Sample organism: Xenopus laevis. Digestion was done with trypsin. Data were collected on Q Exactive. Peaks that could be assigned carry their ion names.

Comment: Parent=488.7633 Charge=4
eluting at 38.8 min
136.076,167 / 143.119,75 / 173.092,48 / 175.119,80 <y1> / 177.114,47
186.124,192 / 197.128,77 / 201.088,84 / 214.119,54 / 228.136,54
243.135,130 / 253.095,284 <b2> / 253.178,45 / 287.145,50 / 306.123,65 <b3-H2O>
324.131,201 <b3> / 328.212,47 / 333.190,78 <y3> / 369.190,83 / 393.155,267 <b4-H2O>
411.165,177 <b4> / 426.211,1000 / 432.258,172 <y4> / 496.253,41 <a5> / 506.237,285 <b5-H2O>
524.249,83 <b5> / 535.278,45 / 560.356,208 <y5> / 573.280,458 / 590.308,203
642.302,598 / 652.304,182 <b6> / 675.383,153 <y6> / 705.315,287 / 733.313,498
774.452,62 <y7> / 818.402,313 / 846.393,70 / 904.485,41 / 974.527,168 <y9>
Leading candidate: DHASIQINVAEVDKVTGR
Assignment confidence: near certain, 99%
Not ruled out: none found
PTMs: none
Precursor neutral mass: 1951.024 Da